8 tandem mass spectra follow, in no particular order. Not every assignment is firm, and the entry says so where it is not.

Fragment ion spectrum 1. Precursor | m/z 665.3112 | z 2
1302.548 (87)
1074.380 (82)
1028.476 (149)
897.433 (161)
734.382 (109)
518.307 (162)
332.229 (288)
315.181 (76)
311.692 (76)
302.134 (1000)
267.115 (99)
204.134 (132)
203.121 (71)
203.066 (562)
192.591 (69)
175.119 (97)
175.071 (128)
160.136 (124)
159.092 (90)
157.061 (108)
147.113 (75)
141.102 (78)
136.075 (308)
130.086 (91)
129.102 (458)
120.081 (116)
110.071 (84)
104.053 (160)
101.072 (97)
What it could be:
  SDVMYTDWK(cam)K, 0.75
Peak annotations: 104.053 = imm. M, 129.102 = y1-H2O+, 130.086 = y1-NH3+, 136.075 = imm. Y, 147.113 = y1+, 159.092 = imm. W, 175.071 = a2+, 203.066 = b2+, 302.134 = b3+, 332.229 = y2+, 518.307 = y3+, 734.382 = y5+, 1028.476 = y7+

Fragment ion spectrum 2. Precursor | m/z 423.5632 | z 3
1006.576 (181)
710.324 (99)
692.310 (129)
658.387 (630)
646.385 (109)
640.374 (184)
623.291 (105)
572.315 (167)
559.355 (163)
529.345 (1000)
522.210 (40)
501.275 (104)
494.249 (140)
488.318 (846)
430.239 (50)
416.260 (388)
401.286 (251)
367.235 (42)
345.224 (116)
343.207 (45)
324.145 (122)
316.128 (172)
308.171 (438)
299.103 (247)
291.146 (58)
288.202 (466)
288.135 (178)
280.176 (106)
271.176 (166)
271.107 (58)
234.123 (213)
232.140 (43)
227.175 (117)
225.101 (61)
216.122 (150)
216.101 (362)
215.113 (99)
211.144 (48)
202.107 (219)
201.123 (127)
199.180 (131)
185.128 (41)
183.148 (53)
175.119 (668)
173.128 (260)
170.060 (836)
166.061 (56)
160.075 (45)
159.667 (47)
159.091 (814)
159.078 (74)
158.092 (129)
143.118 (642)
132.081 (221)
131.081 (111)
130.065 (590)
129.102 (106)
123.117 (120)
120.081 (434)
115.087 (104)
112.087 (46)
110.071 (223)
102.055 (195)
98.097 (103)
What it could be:
  IH(cam)WESASLLR, 0.40
  (cam)-IHWESASLLR, 0.35
Peak annotations for the leading candidate: 102.055 = imm. E, 110.071 = imm. H, 112.087 = imm. R-NH3, 158.092 = y1-NH3+, 159.091 = imm. W, 175.119 = y1+, 271.176 = y2-NH3+, 280.176 = a2+, 288.202 = y2+, 308.171 = b2+, 401.286 = y3+, 488.318 = y4+, 494.249 = b3+, 559.355 = y5+, 623.291 = b4+, 646.385 = y6+, 692.310 = b5-H2O+, 710.324 = b5+

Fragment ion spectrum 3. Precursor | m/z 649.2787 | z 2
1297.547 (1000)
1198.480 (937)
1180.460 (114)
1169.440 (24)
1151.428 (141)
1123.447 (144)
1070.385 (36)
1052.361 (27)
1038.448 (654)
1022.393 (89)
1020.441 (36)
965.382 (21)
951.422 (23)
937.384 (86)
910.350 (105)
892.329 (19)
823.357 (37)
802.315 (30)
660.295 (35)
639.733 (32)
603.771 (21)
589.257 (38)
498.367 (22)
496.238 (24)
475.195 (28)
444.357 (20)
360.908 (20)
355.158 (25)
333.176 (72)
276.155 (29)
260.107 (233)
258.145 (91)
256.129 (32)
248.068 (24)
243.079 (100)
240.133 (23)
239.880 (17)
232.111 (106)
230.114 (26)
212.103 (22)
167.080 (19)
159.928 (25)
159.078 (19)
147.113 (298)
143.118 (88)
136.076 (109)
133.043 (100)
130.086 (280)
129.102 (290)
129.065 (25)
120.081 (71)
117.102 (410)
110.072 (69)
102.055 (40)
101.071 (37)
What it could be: unassigned

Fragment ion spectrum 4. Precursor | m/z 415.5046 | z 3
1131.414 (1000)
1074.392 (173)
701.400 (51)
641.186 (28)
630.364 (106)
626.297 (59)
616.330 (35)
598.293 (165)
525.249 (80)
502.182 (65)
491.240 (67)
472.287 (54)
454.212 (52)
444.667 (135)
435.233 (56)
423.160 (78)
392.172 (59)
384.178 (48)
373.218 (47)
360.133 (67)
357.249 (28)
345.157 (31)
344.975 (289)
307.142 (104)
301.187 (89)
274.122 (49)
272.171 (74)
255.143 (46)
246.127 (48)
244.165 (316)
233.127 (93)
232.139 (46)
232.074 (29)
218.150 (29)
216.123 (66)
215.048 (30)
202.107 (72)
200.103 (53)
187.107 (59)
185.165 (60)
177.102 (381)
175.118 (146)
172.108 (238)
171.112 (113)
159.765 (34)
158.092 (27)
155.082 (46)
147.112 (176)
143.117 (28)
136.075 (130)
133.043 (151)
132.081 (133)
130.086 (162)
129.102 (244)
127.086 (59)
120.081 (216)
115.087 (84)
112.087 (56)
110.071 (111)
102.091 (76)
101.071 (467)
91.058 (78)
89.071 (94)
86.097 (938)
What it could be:
  LGADMEDVC(cam)GR + a sodium ion in place of a proton (+21.982 Da) (site open), 0.90
Protein match: Apolipoprotein E (APOE, P02649)
Peak annotations: 86.097 = imm. L/I, 112.087 = imm. R-NH3, 133.043 = imm. C(cam), 143.117 = a2+, 158.092 = y1-NH3+, 171.112 = b2+, 175.118 = y1+, 232.139 = y2+, 246.127 = y4++, 392.172 = y3+, 444.667 = y7++, 491.240 = y4+, 502.182 = y8++, 1074.392 = y9+, 1131.414 = y10+

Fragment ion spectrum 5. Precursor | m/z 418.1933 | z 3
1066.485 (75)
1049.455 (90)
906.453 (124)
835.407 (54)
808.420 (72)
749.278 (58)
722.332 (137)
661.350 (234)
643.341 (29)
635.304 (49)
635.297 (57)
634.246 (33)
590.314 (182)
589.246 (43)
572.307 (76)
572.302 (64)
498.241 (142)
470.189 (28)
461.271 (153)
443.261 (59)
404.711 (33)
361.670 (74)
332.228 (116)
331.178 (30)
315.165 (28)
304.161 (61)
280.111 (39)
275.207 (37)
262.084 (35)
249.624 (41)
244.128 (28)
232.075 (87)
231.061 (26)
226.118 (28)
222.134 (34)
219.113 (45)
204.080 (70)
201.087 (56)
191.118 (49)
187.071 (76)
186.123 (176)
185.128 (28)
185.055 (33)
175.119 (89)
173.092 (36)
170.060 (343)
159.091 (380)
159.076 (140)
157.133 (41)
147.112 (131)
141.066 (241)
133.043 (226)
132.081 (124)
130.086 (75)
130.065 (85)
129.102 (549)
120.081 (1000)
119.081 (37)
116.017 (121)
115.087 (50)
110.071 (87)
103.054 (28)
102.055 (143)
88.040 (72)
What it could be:
  WC(cam)ALSHH(cam)ER, 0.75
Peak annotations: 102.055 = imm. E, 110.071 = imm. H, 133.043 = imm. C(cam), 159.091 = imm. W, 175.119 = y1+, 249.624 = y3++, 304.161 = y2+, 361.670 = y5++, 498.241 = y3+, 635.304 = y4+, 722.332 = y5+, 906.453 = y7+, 1049.455 = y8-NH3+, 1066.485 = y8+

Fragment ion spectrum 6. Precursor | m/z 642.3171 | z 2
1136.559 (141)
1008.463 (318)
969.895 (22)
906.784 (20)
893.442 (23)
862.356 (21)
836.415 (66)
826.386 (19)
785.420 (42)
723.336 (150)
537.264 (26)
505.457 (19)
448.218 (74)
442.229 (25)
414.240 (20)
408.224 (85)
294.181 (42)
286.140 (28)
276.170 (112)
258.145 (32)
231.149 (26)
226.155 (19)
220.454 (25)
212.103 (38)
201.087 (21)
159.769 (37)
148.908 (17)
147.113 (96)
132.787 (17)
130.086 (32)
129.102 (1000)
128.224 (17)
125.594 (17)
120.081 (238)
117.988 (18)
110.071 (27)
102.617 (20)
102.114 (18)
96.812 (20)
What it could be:
  FKD(cam)LGEENFK, 0.75
Peak annotations: 120.081 = imm. F, 129.102 = y1-H2O+, 130.086 = y1-NH3+, 147.113 = y1+, 258.145 = int. D(cam)L-CO, 276.170 = b2+, 286.140 = int. D(cam)L, 294.181 = y2+, 408.224 = y3+, 448.218 = b3+, 537.264 = y4+, 723.336 = y6+, 836.415 = y7+, 1008.463 = y8+, 1136.559 = y9+

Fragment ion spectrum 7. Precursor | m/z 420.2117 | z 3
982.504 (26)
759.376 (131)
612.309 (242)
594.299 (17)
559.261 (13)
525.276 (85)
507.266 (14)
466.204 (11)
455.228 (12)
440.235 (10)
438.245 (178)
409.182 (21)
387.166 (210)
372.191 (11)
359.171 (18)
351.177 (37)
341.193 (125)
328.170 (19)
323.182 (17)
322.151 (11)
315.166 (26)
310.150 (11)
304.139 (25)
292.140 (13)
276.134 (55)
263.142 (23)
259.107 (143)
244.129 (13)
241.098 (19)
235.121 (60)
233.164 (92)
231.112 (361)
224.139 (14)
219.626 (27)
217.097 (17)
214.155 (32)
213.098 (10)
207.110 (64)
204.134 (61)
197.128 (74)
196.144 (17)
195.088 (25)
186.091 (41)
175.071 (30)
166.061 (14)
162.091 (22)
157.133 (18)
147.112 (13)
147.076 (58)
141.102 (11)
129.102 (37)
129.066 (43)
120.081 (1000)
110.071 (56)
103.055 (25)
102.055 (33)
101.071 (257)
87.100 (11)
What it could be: no peptide assigned

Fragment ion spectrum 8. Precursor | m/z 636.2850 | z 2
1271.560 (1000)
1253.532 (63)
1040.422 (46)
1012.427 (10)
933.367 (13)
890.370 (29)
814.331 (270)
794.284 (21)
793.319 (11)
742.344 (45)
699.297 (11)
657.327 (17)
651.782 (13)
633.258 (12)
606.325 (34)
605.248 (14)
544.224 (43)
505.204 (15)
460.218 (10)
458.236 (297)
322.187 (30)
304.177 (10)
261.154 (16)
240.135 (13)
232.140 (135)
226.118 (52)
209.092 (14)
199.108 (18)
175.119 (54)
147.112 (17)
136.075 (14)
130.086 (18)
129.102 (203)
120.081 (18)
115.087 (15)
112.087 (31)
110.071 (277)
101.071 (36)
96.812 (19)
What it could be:
  ALHPEEDPEGR and a sodium ion in place of a proton (+21.982 Da), position not fixed by the fragments, 0.90
Protein match: Brevican core protein (BCAN, Q96GW7)
Peak annotations: 110.071 = imm. H, 112.087 = imm. R-NH3, 175.119 = y1+, 232.140 = y2+, 304.177 = b3-H2O+, 322.187 = b3+, 458.236 = y4+, 544.224 = y9++, 699.297 = b6+, 814.331 = b7+, 933.367 = y8-NH3+, 1012.427 = a9+, 1040.422 = b9+, 1271.560 = parent+

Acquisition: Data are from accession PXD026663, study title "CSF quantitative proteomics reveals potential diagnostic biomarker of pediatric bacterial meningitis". Source organism: Homo sapiens. The digest was prepared with trypsin. Instrument used: Q Exactive. Peaks come from MaxQuant's processed lists, in which most multiply charged fragments are given as 1+.